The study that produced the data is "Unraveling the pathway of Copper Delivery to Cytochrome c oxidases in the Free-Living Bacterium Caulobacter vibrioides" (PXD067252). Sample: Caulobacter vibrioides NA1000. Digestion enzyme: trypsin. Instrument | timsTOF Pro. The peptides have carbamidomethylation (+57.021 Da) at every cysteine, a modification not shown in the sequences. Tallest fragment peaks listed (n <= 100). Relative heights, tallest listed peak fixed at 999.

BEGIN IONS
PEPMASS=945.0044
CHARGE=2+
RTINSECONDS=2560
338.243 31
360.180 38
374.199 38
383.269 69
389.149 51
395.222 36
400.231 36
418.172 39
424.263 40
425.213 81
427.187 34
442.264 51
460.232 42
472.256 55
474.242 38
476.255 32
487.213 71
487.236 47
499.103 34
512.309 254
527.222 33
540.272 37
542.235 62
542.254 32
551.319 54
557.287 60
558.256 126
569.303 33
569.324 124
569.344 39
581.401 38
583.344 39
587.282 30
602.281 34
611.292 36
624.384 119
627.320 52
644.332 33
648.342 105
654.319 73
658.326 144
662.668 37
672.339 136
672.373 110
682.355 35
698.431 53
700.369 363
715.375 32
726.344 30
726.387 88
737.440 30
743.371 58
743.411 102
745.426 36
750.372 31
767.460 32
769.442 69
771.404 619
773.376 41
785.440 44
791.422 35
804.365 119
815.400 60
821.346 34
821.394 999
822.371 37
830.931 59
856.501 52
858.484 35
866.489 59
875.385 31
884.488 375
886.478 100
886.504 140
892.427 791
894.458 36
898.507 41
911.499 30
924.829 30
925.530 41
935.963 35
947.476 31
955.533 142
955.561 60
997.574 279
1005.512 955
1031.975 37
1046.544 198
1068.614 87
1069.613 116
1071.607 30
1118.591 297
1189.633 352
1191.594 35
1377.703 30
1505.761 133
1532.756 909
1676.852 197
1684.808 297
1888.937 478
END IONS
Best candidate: VLLGEGMAILAPNANSYR
Estimated confidence: almost certain, 99%
Molecular formula: C83H137N23O25S | Calculated mass: 1887.9877 Da | Intensity explained: 53% | Bond coverage: 10 of 17 | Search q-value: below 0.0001 | Protein match: Glutamine synthetase (glnA3, A0A0H3CCN7)
Annotated peaks: 383.269 b4; 389.149 internal EGMA; 425.213 y3; 512.309 b5; 551.319 b6-H2O; 569.324 b6; 672.373 a7; 682.355 b7-H2O; 700.369 b7; 743.411 a8; 771.404 b8; 773.376 y15-H2O++; 804.365 y7-NH3; 821.394 y7; 856.501 a9; 866.489 b9-H2O; 884.488 b9; 892.427 y8; 997.574 b10; 1005.512 y9; 1068.614 b11; 1118.591 y10; 1189.633 y11; 1377.703 y13; 1676.852 y16